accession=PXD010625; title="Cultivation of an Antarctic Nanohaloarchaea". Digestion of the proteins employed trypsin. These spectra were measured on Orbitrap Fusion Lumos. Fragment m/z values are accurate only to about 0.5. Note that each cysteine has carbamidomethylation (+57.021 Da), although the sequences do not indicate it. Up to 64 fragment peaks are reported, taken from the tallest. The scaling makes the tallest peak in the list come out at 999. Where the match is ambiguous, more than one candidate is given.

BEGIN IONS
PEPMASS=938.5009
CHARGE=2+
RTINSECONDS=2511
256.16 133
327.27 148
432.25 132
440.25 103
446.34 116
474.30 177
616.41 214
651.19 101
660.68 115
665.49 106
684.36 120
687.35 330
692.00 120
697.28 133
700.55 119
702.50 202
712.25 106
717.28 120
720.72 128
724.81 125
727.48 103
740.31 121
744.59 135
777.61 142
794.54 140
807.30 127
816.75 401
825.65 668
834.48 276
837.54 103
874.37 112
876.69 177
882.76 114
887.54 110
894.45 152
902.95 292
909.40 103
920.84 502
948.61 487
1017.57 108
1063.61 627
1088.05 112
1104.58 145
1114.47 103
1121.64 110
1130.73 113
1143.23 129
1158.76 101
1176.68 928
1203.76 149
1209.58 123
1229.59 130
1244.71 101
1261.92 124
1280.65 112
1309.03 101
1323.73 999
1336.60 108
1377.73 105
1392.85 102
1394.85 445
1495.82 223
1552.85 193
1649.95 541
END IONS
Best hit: LIPGTAFLDNFAALQER, 99%
Elemental formula: C86H134N22O25
Monoisotopic mass: 1874.9890 Da
Precursor mass error: -1.0 ppm
Share of listed intensity explained: 48%
Cleavages seen: 12 of 16
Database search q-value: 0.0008
Observed mass: 1874.987 Da
Residues the ladder does not order: A13-L14, Q15-R17
Peak assignments:
ion	m/z
y3	432.25
y5	616.41
y6	687.35
y7	834.48
y8	948.61
y9	1063.61
y10	1176.68
y11	1323.73
y12	1394.85
y13	1495.82
y14	1552.85
y15	1649.95
y15++	825.65
b7	700.55
y12-NH3	1377.73